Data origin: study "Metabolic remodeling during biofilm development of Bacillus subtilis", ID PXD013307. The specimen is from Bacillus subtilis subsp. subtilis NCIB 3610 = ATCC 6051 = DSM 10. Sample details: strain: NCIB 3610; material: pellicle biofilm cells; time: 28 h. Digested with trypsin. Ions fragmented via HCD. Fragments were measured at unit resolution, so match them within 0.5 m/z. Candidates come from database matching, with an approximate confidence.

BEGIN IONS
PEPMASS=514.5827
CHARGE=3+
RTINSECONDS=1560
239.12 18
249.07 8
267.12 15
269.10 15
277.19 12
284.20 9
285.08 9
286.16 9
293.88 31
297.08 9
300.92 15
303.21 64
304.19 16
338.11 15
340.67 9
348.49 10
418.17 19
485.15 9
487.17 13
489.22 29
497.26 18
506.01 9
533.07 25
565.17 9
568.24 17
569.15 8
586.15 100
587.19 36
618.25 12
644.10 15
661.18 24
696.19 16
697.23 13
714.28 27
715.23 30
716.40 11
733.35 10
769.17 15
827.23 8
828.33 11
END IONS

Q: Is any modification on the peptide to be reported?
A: No, there is none to report.

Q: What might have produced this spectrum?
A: EHAFTQIEPADQR
Assignment confidence: 0.99
Close rivals: none

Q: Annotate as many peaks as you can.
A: a2 = 239.12, b2-H2O = 249.07, b2 = 267.12, y2-NH3 = 286.16, b5^2 or y5^2 = 293.88, y2 = 303.21, b3 = 338.11, y3 = 418.17, b4 = 485.15, y4 = 489.22, b5-H2O or y5-H2O = 568.24, b5 or y5 = 586.15, b6 = 714.28, y6 = 715.23, y6 iso1 = 716.40, y7 = 828.33

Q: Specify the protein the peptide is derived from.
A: Plipastatin synthase subunit B (ppsB, P39846), residues 1041 to 1053.

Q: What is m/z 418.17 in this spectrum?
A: m/z 418.17 is labelled y3, which refers to the last 3 residues (DQR), charge 1+.